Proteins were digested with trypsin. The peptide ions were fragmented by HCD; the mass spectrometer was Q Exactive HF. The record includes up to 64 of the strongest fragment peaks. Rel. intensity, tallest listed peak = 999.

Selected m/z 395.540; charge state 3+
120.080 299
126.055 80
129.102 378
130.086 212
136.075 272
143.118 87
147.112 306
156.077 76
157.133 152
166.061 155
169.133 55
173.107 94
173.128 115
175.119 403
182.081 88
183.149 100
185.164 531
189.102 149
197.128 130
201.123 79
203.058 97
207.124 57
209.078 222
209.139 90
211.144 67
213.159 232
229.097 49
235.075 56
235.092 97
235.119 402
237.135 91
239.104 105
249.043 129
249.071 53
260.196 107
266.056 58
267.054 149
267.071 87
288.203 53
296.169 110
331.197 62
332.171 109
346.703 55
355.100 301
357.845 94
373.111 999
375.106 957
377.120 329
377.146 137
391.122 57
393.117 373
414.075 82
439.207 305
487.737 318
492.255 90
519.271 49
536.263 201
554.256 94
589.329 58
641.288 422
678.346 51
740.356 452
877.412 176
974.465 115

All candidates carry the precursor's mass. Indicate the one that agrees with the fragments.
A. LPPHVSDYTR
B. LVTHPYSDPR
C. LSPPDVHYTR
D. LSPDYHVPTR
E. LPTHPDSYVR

Pick A, LPPHVSDYTR. Matching b and y ions: 10 for A, 3 for B, 3 for C, 3 for D and 5 for E.

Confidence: 0.99
Annotated peaks: [(175.119, "y1"), (554.256, "y4"), (641.288, "y5"), (740.356, "y6"), (877.412, "y7"), (439.207, "y7++"), (974.465, "y8"), (487.737, "y8++"), (536.263, "y9++"), (357.845, "y9+++"), (211.144, "b2"), (183.149, "a2"), (332.171, "int PPH"), (136.075, "immonium Y")]